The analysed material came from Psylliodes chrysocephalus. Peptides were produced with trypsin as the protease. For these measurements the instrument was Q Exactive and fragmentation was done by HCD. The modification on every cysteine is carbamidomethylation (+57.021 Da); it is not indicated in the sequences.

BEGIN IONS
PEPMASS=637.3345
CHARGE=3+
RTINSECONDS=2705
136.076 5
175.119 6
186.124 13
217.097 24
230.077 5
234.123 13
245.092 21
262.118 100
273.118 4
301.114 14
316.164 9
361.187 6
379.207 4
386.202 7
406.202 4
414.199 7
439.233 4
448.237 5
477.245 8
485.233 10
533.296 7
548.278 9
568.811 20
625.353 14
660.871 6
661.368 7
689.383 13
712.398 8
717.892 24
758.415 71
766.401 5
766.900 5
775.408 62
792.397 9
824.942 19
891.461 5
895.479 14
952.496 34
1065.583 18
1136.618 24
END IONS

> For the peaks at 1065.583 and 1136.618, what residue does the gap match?
The residue matching the gap of 71.035 is alanine (A), residue mass 71.037.

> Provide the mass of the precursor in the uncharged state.
1908.982 Da, where the mass equals 3 times (m/z − 1.00728).

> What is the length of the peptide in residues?
Peptide length = 20 residues.

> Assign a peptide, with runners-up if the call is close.
FNVN[+0.9840]GGAIALGHPLAASGSR - 0.99

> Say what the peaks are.
175.12 -> y1, 230.08 -> int N[+0.9840]GG, 234.12 -> a2, 245.09 -> b2-NH3, 262.12 -> b2, 301.11 -> int N[+0.9840]GGA, 361.19 -> b3, 379.21 -> int ALGH, 406.20 -> y4, 439.23 -> y9-H2O++, 448.24 -> y9++, 477.25 -> y5, 533.30 -> y11++, 548.28 -> y6, 568.81 -> y12++, 625.35 -> y13++, 660.87 -> y14++, 661.37 -> y7, 689.38 -> y15++, 717.89 -> y16++, 758.42 -> y8, 766.40 -> y17-H2O++, 766.90 -> y17-NH3++, 775.41 -> y17++, 824.94 -> y18++, 895.48 -> y9, 952.50 -> y10, 1065.58 -> y11, 1136.62 -> y12

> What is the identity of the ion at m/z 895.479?
The identity of the m/z 895.479 peak is y9: the last 9 residues (HPLAASGSR), charge 1+.